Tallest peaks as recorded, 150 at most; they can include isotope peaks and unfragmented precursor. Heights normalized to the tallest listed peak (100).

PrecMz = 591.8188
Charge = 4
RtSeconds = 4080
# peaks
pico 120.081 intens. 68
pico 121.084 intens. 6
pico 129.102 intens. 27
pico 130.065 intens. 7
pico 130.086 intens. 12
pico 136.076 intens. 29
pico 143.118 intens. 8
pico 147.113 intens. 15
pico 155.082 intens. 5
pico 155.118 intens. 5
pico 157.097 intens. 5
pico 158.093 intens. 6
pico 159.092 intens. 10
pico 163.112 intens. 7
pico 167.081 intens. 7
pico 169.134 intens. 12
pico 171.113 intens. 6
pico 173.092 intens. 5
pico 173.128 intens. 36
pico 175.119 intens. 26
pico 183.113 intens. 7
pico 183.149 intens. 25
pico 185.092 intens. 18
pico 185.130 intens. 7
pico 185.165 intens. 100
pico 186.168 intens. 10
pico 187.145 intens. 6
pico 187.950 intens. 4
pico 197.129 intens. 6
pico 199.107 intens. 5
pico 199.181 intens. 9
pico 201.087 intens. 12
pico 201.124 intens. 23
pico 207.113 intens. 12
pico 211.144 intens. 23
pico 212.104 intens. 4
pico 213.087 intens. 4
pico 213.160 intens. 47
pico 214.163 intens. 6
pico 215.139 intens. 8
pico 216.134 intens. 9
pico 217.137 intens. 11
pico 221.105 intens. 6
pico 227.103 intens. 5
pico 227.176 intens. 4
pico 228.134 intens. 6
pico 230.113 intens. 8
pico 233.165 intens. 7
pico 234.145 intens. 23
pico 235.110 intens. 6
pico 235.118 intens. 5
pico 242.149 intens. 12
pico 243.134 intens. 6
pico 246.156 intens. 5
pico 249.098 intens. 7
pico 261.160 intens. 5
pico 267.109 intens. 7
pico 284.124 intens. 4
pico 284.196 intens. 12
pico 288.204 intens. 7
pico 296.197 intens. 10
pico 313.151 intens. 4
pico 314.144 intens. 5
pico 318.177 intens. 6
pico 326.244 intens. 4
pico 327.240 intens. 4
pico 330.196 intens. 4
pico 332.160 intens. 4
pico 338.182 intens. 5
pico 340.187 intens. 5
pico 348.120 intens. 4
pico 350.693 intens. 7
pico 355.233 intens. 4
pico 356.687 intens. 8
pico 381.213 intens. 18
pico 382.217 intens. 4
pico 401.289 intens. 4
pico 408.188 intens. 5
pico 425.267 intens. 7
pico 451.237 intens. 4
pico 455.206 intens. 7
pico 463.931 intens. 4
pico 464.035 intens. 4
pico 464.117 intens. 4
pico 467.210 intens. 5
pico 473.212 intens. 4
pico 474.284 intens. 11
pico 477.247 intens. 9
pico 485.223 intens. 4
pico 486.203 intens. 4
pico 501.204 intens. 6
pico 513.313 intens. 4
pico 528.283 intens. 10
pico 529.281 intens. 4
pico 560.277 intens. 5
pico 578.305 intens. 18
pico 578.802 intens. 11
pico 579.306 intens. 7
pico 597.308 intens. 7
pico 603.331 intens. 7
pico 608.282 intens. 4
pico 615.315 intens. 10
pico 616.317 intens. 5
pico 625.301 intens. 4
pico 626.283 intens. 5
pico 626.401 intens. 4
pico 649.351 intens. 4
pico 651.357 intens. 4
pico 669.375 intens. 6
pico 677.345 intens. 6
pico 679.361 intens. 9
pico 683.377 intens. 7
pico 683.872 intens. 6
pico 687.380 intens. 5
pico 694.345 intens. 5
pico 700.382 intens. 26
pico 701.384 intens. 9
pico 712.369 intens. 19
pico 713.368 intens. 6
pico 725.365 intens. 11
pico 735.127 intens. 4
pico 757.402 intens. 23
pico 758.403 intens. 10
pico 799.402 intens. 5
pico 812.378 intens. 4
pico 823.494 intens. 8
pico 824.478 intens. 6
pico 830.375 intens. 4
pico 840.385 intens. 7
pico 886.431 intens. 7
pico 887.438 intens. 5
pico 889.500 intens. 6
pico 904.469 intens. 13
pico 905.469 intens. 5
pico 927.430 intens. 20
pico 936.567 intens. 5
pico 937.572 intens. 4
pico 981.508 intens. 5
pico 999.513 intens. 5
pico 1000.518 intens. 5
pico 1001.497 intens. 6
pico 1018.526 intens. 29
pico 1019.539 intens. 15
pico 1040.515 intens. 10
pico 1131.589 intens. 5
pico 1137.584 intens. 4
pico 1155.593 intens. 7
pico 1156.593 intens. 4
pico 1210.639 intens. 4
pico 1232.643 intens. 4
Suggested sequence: LVLSLEPLEHPLISSPSFFSK with an aluminium ion in place of three protons (+23.958 Da) (unlocalised)
Match probability: 90%
Not ruled out: nothing close
Source protein: Telomere-associated protein RIF1 (RIF1, Q5UIP0)
Residues: 453-473
Fragment matches: [(147.113, "y1+"), (234.145, "y2+"), (381.213, "y3+"), (528.283, "y4+"), (615.315, "y5+"), (712.369, "y6+"), (356.687, "y6++"), (799.402, "y7+"), (886.431, "y8+"), (999.513, "y9+"), (213.160, "b2+"), (326.244, "b3+"), (679.361, "b6+"), (889.500, "b8+"), (1155.593, "b10+"), (578.305, "b10++"), (683.377, "b12++"), (129.102, "y1-H2O+"), (130.086, "y1-NH3+"), (216.134, "y2-H2O+"), (597.308, "y5-H2O+"), (981.508, "y9-H2O+"), (1137.584, "b10-H2O+"), (185.165, "a2+"), (332.160, "internal PSF"), (340.187, "internal PLE"), (467.210, "internal LSLE[Cation:Al]"), (477.247, "internal PLEH"), (687.380, "internal PLEHPL"), (120.081, "immonium F"), (121.084, "immonium F isotope"), (186.168, "a2+ isotope"), (214.163, "b2+ isotope"), (382.217, "y3+ isotope"), (578.802, "b10++ isotope"), (579.306, "b10++ 2nd isotope"), (616.317, "y5+ isotope"), (683.872, "b12++ isotope"), (713.368, "y6+ isotope"), (887.438, "y8+ isotope"), (1000.518, "y9+ isotope"), (1156.593, "b10+ isotope")]

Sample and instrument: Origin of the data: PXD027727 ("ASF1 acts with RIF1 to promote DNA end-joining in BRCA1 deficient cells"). Sample: Homo sapiens. Sample conditions: strain: HEK293T; material: cells; genotype: overexpression of SFB-tagged ASF1A; treatment: bait: SFB-ASF1A; extract: tandem affinity purification. Digestion was done with trypsin. MS2 spectra: HCD, acquired on Q Exactive HF.